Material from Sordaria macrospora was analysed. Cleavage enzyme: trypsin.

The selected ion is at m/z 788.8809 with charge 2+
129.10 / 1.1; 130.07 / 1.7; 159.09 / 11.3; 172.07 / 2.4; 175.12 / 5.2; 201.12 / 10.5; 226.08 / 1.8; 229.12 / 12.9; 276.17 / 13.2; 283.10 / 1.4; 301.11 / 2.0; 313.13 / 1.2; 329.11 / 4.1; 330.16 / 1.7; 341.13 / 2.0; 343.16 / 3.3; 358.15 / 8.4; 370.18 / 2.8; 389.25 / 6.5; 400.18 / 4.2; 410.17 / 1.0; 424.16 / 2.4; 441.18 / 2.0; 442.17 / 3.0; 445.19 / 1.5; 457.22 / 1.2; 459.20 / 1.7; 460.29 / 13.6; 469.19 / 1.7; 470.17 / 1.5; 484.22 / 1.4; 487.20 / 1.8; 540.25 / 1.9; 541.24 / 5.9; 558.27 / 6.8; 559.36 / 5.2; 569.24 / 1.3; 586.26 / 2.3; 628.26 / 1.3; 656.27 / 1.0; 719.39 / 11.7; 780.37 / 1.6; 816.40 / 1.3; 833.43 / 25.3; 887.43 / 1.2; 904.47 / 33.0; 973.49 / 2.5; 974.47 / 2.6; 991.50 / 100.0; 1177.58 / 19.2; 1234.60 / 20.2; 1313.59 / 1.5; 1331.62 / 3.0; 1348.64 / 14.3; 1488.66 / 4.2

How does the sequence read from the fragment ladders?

The 2+ precursor at m/z 788.8809 corresponds to a neutral mass of 1575.747 Da.

y series from the C-terminal end, starting value H2O + H+ (19.018):
y1 175.12: +156.10 = R
y2 276.17: +101.05 = T
y3 389.25: +113.08 = L/I
y4 460.29: +71.04 = A
y5 559.36: +99.07 = V
y6 719.39: +160.03 = C(+57.02)
y7 833.43: +114.04 = N
y8 904.47: +71.04 = A
y9 991.50: +87.03 = S
y10 1177.58: +186.08 = W
y11 1234.60: +57.02 = G
y12 1348.64: +114.04 = N
Gap between the last y ion and the whole peptide (MH+): 228.11 = tentatively D + L/I, or E + V, order unknown

b series, N-terminal residue first, counted from a proton (1.007):
b2 229.12: +228.11 = tentatively D + L/I, or E + V, or M + P, order unknown
b3 343.16: +114.04 = N
b4 400.18: +57.02 = G
b5 586.26: +186.08 = W

So far the sequence reads {228.11}NGWSANC[+57.0215]VALTR, with masses in place of the unread parts. Each L may be isoleucine.

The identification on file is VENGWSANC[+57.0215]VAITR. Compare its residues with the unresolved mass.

228.11: VE, 228.111 by calculation
Calculated mass 1575.746 Da; observed 1575.747 Da.

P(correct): 0.99
Annotation:
- y1+, 175.12
- y2+, 276.17
- y3+, 389.25
- y4+, 460.29
- y5+, 559.36
- y6+, 719.39
- y7+, 833.43
- y8+, 904.47
- y9+, 991.50
- y10+, 1177.58
- y11+, 1234.60
- y12+, 1348.64
- b2+, 229.12
- b3+, 343.16
- b4+, 400.18
- b5+, 586.26
- y7-NH3+, 816.40
- y8-NH3+, 887.43
- y9-H2O+, 973.49
- y9-NH3+, 974.47
- y12-NH3+, 1331.62
- b5-NH3+, 569.24
- b6-NH3+, 656.27
- a2+, 201.12
- a5+, 558.27
- precursor-NH3++, 780.37
- internal NG, 172.07
- internal ENG-H2O, 283.10
- internal ENG, 301.11
- internal NGW, 358.15
- internal NGWS, 445.19
- internal WSAN, 459.20
- internal ENGW, 487.20
- imm(W), 159.09